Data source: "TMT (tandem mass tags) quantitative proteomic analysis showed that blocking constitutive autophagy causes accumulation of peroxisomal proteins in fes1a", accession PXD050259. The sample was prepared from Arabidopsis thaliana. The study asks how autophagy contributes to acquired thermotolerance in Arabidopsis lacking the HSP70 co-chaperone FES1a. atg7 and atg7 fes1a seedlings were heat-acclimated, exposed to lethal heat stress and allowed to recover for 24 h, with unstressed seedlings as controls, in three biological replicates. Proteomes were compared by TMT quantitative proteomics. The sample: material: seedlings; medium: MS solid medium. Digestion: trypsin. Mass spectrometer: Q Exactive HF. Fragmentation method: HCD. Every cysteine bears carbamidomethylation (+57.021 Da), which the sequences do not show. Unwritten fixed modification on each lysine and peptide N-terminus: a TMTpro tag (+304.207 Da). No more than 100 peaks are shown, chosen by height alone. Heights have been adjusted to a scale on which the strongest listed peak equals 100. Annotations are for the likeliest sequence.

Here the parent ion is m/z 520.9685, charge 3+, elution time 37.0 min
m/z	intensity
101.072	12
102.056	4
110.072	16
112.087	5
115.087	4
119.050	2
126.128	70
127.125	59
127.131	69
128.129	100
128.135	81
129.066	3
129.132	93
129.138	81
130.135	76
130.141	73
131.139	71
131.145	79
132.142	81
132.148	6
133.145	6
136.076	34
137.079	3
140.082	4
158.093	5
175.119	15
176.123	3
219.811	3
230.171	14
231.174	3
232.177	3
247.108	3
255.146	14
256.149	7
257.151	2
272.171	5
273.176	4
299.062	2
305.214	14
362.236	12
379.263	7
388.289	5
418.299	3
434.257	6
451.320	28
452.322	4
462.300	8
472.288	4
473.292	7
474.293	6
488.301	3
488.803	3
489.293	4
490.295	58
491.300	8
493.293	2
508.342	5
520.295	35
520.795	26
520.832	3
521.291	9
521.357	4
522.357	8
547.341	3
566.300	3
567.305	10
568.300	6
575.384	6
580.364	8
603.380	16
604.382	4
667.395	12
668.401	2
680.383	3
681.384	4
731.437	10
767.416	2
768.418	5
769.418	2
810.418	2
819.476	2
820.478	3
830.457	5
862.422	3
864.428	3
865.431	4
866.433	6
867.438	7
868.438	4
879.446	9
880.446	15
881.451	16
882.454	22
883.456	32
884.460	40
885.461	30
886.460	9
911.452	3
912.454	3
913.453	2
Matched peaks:
y1 451.32
y2 580.36
y3 667.40
y4 830.46
b1 362.24
b2 490.30
b3 603.38
b4 731.44
b2-H2O 472.29
a2 462.30
a3 575.38
imm Q 101.07
imm E 102.06
imm Y 136.08
whole tag 305.21
reporter 126.13
reporter 127.13
reporter 127.13
reporter 128.13
reporter 128.14
reporter 129.13
reporter 129.14
reporter 130.14
reporter 130.14
reporter 131.14
reporter 131.15
reporter 132.14
reporter 132.15
reporter 133.15
imm Y iso1 137.08
y1 iso1 452.32
b2 iso1 491.30
b3 iso1 604.38
y3 iso1 668.40
Putative peptide: GQIQYSEK
Confidence in the match: 0.99
Modified residues: only the fixed ones | Chemical formula: C57[13C]14H115N13[15N]4O21 | Monoisotopic mass: 1559.8805 Da | Precursor error: +2.1 ppm | Explained intensity: 70% | Bond coverage: 7 of 7 | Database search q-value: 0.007 | Protein match: Cyclin-dependent kinases regulatory subunit 1 (CKS1, O23249) | Species: Arabidopsis thaliana | Measured neutral mass: 1559.884 Da | Residues whose order the peaks leave open: none